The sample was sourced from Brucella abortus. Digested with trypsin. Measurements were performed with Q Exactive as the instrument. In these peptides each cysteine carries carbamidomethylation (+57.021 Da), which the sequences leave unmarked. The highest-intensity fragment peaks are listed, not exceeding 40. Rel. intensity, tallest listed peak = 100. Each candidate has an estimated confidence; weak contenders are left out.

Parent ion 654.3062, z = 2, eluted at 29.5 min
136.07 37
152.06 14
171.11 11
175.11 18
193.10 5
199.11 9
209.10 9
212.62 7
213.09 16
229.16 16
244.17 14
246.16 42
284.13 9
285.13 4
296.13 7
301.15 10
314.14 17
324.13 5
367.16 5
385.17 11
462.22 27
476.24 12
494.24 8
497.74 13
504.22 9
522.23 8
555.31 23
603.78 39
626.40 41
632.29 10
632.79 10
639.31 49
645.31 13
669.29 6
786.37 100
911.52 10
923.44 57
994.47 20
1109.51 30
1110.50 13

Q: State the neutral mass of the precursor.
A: Evaluating 2 × (m/z − 1.00728) gives 1306.598 Da.

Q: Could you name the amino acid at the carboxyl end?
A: That is arginine (R).

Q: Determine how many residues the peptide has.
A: 11 amino acid residues.

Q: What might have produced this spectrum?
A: TPDAHFYTEAR - near certain

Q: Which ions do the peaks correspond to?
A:
y6: 786.37
y7: 923.44
y5: 639.31
y2: 246.16
y10++: 603.78
y9: 1109.51
y7++: 462.22
y8: 994.47
b3: 314.14
int. PD: 213.09
y8++: 497.74
prec-H2O++: 645.31
y4: 476.24
b4: 385.17
a2: 171.11
int. AH: 209.10
b5-H2O: 504.22
b2: 199.11
int. PDA: 284.13
a5: 494.24
b5: 522.23
b3-H2O: 296.13
b4-H2O: 367.16
int. DAH: 324.13
int. HF: 285.13